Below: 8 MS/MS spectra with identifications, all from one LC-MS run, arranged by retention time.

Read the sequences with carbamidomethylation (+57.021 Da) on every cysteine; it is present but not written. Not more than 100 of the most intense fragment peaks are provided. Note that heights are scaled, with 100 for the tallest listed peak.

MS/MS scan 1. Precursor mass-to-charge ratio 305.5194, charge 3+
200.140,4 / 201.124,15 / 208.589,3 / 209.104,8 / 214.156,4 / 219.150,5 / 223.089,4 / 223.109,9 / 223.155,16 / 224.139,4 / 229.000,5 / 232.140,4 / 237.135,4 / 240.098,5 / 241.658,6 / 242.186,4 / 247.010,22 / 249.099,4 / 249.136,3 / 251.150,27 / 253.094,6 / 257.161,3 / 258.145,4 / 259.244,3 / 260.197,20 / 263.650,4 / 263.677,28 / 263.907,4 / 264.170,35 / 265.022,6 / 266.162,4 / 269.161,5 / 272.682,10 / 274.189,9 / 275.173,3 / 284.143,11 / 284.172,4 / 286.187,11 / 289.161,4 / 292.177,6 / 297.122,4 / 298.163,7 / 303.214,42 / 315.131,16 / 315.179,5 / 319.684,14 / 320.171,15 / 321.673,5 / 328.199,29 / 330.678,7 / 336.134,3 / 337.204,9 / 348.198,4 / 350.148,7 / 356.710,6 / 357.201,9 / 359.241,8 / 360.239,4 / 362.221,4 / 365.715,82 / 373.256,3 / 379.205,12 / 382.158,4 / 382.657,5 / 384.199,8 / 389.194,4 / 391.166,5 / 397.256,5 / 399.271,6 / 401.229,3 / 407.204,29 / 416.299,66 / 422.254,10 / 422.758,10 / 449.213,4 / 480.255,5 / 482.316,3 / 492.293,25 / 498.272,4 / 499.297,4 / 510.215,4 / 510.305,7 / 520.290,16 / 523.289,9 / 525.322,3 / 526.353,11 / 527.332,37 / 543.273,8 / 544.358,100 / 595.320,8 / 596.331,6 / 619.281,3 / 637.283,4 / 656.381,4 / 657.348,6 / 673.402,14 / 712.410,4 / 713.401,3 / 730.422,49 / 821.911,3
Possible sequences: {"ALGEQLKR": "very strong"}
Bonds covered: 6 of 7
Source protein: Centromere-associated protein E (LOC113516180, A0ABM3MUH8)
Measured neutral mass: 913.536 Da
Residues whose order the peaks leave open: K7-R8
Assignments: {"303.214": "y2+", "416.299": "y3+", "544.358": "y4+", "272.682": "y4++", "673.402": "y5+", "337.204": "y5++", "730.422": "y6+", "365.715": "y6++", "422.254": "y7++", "286.187": "y2-NH3+", "399.271": "y3-NH3+", "200.140": "y3-NH3++", "527.332": "y4-NH3+", "264.170": "y4-NH3++", "328.199": "y5-H2O++", "712.410": "y6-H2O+", "713.401": "y6-NH3+", "356.710": "y6-H2O++", "357.201": "y6-NH3++", "224.139": "b3-H2O+", "214.156": "a3+", "242.186": "int(LK)", "297.122": "int(GEQ-H2O)", "315.131": "int(GEQ)"}

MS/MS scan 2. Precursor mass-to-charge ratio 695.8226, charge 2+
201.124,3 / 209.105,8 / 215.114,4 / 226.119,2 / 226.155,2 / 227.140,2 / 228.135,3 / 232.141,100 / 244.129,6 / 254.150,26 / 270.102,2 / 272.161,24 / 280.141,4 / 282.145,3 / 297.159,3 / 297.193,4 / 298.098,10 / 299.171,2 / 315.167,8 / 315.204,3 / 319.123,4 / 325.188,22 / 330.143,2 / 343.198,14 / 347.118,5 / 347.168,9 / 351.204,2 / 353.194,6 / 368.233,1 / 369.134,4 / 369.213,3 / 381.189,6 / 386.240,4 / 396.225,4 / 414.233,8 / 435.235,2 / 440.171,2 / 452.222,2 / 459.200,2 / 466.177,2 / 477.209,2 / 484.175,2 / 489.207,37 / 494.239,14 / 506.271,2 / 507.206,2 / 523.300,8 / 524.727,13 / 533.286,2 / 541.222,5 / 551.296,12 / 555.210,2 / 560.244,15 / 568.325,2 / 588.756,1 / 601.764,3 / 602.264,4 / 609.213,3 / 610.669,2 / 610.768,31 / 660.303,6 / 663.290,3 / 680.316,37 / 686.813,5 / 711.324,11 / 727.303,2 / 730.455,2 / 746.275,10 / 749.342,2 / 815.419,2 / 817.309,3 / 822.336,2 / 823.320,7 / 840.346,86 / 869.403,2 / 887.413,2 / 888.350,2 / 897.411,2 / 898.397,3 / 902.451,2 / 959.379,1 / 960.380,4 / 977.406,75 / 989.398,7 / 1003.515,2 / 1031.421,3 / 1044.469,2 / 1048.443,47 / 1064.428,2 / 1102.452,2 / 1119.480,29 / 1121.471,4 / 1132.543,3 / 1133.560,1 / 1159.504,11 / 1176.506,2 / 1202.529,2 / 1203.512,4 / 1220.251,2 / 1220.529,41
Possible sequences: {"AVTAAHCWFDGR": "very strong"}
Bonds covered: 10 of 11
Measured neutral mass: 1389.631 Da
Residues whose order the peaks leave open: G11-R12
Assignments: {"232.141": "y2+", "347.168": "y3+", "494.239": "y4+", "680.316": "y5+", "840.346": "y6+", "977.406": "y7+", "489.207": "y7++", "1048.443": "y8+", "524.727": "y8++", "1119.480": "y9+", "560.244": "y9++", "1220.529": "y10+", "610.768": "y10++", "660.303": "y11++", "272.161": "b3+", "343.198": "b4+", "414.233": "b5+", "551.296": "b6+", "711.324": "b7+", "897.411": "b8+", "1044.469": "b9+", "1159.504": "b10+", "215.114": "y2-NH3+", "330.143": "y3-NH3+", "477.209": "y4-NH3+", "663.290": "y5-NH3+", "822.336": "y6-H2O+", "823.320": "y6-NH3+", "960.380": "y7-NH3+", "1031.421": "y8-NH3+", "1102.452": "y9-NH3+", "1202.529": "y10-H2O+", "1203.512": "y10-NH3+", "601.764": "y10-H2O++", "254.150": "b3-H2O+", "325.188": "b4-H2O+", "396.225": "b5-H2O+", "533.286": "b6-H2O+", "315.204": "a4+", "386.240": "a5+", "523.300": "a6+", "686.813": "precursor-H2O++", "201.124": "int(VT)", "209.105": "int(AH)", "226.119": "int(TAA-H2O)", "244.129": "int(TAA)", "270.102": "int(HC-CO)", "280.141": "int(AAH)", "298.098": "int(HC)", "319.123": "int(CW-CO)", "347.118": "int(CW)", "369.134": "int(AHC)", "381.189": "int(TAAH)", "440.171": "int(AAHC)", "484.175": "int(HCW)", "555.210": "int(AHCW)", "609.213": "int(CWFD)", "602.264": "y10-H2O++ isotope"}

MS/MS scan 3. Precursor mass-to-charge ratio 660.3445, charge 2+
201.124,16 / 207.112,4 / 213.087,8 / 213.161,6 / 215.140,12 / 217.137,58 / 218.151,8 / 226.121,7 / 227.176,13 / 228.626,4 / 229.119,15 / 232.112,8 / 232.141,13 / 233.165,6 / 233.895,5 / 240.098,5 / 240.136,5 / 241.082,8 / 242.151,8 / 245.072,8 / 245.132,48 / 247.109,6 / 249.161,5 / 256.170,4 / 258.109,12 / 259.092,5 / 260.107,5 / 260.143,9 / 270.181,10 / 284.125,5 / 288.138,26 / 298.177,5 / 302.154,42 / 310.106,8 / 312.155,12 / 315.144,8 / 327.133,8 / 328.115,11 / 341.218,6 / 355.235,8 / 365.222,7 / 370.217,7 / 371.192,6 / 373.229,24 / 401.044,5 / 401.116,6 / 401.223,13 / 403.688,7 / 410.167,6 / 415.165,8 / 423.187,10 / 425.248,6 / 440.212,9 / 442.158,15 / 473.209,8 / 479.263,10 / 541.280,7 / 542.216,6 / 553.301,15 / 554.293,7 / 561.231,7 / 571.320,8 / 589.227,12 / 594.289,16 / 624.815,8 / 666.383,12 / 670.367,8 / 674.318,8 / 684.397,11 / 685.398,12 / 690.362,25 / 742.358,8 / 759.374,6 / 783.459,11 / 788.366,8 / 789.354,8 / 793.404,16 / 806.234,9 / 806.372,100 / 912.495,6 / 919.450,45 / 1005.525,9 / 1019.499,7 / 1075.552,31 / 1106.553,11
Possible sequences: {"LMGVLPDDNFAK": "strong"}
Bonds covered: 8 of 11
Source protein: Cathepsin B (LOC113510551, A0A6J1WHG0)
Measured neutral mass: 1318.674 Da
Residues whose order the peaks leave open: L1-M2, P6-D7, A11-K12
Assignments: {"218.151": "y2+", "365.222": "y3+", "479.263": "y4+", "594.289": "y5+", "806.372": "y7+", "403.688": "y7++", "919.450": "y8+", "1075.552": "y10+", "245.132": "b2+", "302.154": "b3+", "401.223": "b4+", "201.124": "y2-NH3+", "788.366": "y7-H2O+", "789.354": "y7-NH3+", "217.137": "a2+", "373.229": "a4+", "270.181": "int(GVL)", "288.138": "int(MGV)", "328.115": "int(PDD)", "442.158": "int(PDDN)", "589.227": "int(PDDNF)"}

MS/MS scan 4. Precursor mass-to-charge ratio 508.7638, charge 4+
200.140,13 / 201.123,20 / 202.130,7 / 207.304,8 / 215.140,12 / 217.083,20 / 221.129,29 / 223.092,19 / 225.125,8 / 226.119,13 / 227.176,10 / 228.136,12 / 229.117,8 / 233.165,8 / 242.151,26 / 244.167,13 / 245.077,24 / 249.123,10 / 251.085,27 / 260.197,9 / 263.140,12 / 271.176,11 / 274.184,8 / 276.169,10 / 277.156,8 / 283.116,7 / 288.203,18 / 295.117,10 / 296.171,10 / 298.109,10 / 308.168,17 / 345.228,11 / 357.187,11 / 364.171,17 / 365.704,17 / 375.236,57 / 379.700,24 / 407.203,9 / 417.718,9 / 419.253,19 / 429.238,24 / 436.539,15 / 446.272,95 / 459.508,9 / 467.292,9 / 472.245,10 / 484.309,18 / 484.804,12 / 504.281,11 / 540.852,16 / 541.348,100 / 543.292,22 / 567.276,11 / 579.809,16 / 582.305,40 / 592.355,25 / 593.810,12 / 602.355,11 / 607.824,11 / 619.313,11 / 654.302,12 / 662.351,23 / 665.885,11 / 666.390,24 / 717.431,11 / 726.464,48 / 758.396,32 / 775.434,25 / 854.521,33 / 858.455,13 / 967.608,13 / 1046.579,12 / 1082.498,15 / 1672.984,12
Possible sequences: {"AGIHEIHVLDEEGWASLR": "strong"}
Bonds covered: 7 of 17
Source protein: Translocon-associated protein subunit delta (LOC113510139, A0A6J1WFK8)
Measured neutral mass: 2031.026 Da
Residues whose order the peaks leave open: A1-I3, H4-H7, L9-D10, E11-W14, L17-R18
Assignments: {"288.203": "y2+", "375.236": "y3+", "446.272": "y4+", "242.151": "b3+", "758.396": "b7+", "379.700": "b7++", "429.238": "b8++", "543.292": "b10++", "271.176": "y2-NH3+", "308.168": "y5-NH3++"}

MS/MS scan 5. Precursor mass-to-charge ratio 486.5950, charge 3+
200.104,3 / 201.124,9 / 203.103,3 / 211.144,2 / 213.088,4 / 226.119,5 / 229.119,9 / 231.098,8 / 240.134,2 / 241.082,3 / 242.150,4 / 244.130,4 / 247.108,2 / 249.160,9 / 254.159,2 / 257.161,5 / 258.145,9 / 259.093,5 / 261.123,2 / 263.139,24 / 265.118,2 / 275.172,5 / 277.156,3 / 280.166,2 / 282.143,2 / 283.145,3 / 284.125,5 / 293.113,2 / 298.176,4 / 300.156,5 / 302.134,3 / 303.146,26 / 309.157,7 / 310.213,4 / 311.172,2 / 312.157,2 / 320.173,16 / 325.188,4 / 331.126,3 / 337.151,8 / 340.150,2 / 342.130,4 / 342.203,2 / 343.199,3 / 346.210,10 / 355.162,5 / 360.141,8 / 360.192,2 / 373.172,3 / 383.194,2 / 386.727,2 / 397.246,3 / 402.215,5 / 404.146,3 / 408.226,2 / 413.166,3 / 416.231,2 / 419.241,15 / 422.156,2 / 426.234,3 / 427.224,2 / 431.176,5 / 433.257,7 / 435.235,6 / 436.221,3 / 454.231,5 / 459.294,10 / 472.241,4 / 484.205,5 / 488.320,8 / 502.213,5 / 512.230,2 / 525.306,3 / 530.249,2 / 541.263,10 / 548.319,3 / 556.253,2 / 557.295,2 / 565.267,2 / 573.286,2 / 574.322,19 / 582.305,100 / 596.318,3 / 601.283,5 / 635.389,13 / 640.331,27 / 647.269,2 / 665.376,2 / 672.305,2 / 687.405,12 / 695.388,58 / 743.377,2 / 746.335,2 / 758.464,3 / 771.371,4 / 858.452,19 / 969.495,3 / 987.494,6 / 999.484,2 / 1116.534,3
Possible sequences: {"VPLSQDMLDLAQK": "very strong"}
Bonds covered: 9 of 12
Source protein: Carboxylic ester hydrolase (LOC113509366, A0A6J1W7L5)
Measured neutral mass: 1456.763 Da
Residues whose order the peaks leave open: V1-L3, Q12-K13
Assignments: {"275.172": "y2+", "346.210": "y3+", "459.294": "y4+", "574.322": "y5+", "687.405": "y6+", "310.213": "b3+", "397.246": "b4+", "525.306": "b5+", "640.331": "b6+", "771.371": "b7+", "999.484": "b9+", "257.161": "y2-H2O+", "258.145": "y2-NH3+", "557.295": "y5-NH3+", "743.377": "a7+"}

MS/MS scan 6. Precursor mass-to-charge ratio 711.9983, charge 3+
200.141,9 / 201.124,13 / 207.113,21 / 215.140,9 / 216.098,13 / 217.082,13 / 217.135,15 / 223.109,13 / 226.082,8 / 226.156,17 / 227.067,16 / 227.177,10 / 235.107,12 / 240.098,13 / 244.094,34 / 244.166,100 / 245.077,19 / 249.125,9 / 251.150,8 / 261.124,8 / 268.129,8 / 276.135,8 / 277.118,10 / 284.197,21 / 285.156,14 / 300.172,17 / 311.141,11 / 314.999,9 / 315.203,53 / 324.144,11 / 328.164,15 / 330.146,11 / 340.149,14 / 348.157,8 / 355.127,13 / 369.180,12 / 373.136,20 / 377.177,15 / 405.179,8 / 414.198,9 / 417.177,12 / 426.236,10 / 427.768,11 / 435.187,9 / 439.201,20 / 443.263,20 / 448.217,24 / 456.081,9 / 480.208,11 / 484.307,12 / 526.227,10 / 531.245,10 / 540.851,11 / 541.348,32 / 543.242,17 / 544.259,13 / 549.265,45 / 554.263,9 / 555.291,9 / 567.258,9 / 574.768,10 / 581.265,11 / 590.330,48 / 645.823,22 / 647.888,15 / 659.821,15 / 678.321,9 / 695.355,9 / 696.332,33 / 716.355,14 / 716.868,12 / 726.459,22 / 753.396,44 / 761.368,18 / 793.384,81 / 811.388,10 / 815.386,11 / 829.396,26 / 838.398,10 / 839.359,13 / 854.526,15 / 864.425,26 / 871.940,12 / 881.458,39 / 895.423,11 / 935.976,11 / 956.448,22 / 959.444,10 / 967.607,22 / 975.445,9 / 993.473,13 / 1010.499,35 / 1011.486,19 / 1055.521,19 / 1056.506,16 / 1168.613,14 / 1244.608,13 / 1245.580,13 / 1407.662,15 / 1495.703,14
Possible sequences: {"GLNEEPSYSFEQYFQAPK": "very strong"}
Bonds covered: 12 of 17
Source protein: Uncharacterized protein LOC113516635 isoform X1 (LOC113516635, A0A6J1WNV4)
Measured neutral mass: 2132.973 Da
Residues whose order the peaks leave open: G1-N3, P6-S7, S9-F10, P17-K18
Assignments: {"244.166": "y2+", "315.203": "y3+", "443.263": "y4+", "590.330": "y5+", "753.396": "y6+", "881.458": "y7+", "1010.499": "y8+", "1244.608": "y10+", "1407.662": "y11+", "285.156": "b3+", "414.198": "b4+", "543.242": "b5+", "226.156": "y2-H2O+", "426.236": "y4-NH3+", "864.425": "y7-NH3+", "993.473": "y8-NH3+", "268.129": "b3-NH3+", "330.146": "int(PSY-H2O)", "348.157": "int(PSY)", "355.127": "int(NEE-H2O)", "373.136": "int(NEE)", "405.179": "int(FEQ)", "435.187": "int(PSYS)", "439.201": "int(QYF)", "567.258": "int(QYFQ)"}
Probably co-isolated: EDIGINLHHWHWHLVYPFTASDR (4+, m/z 711.60): b2+ 245.077, y3+ 377.177, y4+ 448.217, y5+ 549.265, y6+ 696.332, y7+ 793.384, y8+ 956.448, y9+ 1055.521

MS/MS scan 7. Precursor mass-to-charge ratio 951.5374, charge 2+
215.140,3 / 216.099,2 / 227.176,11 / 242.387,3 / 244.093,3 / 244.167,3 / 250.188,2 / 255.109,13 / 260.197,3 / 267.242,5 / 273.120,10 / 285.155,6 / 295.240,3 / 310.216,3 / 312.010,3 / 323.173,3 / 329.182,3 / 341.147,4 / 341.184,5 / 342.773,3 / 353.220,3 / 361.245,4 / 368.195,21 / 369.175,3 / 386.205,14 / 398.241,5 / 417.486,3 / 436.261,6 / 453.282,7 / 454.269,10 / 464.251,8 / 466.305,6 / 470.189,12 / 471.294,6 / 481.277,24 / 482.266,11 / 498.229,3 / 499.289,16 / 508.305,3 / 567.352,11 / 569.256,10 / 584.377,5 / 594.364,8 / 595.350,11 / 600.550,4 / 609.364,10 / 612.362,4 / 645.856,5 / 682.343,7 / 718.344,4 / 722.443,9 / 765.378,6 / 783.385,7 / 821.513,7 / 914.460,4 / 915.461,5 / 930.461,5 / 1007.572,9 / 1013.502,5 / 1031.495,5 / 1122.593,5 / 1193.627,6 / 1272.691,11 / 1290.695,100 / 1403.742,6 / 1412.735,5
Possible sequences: {"ILGNTIPADGEVLTFTLK": "very strong"}
Bonds covered: 13 of 17
Measured neutral mass: 1901.060 Da
Residues whose order the peaks leave open: G3-N4, G10-E11, L17-K18
Assignments: {"260.197": "y2+", "361.245": "y3+", "508.305": "y4+", "609.364": "y5+", "722.443": "y6+", "821.513": "y7+", "1007.572": "y9+", "1122.593": "y10+", "1193.627": "y11+", "1290.695": "y12+", "645.856": "y12++", "227.176": "b2+", "398.241": "b4+", "499.289": "b5+", "612.362": "b6+", "1272.691": "y12-H2O+", "481.277": "b5-H2O+", "482.266": "b5-NH3+", "594.364": "b6-H2O+", "595.350": "b6-NH3+", "471.294": "a5+", "584.377": "a6+", "215.140": "int(TI)", "216.099": "int(NT)", "244.093": "int(ADG)", "255.109": "int(GNT-H2O)", "273.120": "int(GNT)", "285.155": "int(LGN)", "329.182": "int(NTI)", "341.147": "int(PADG)", "386.205": "int(LGNT)", "470.189": "int(PADGE)", "569.256": "int(PADGEV)"}

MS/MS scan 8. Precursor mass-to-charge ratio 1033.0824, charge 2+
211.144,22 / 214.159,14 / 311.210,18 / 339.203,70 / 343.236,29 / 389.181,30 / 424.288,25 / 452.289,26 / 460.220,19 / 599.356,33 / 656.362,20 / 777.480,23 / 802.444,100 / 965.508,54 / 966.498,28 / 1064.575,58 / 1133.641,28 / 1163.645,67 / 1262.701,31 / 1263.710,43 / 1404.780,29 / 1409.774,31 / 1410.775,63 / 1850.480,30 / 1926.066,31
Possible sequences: {"GFPLQLFVVVYPYQAPVK": "strong"}
Bonds covered: 7 of 17
Source protein: Arylphorin (LOC113516268, Q24995)
Measured neutral mass: 2064.150 Da
Residues whose order the peaks leave open: G1-L6, P12-A15, P16-K18
Assignments: {"343.236": "y3+", "802.444": "y7+", "965.508": "y8+", "1064.575": "y9+", "1163.645": "y10+", "1262.701": "y11+", "1409.774": "y12+", "1263.710": "b11+", "211.144": "int(PL)", "339.203": "int(PLQ)", "389.181": "int(PYQ)", "452.289": "int(PLQL)", "460.220": "int(PYQA)", "599.356": "int(PLQLF)"}

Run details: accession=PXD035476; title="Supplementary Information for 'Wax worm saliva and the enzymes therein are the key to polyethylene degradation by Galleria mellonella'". The specimen is from Galleria mellonella. Sample conditions: material: saliva; time: larva; medium: beeswax. Protein digestion was performed with trypsin. The instrument in this experiment was Q Exactive HF.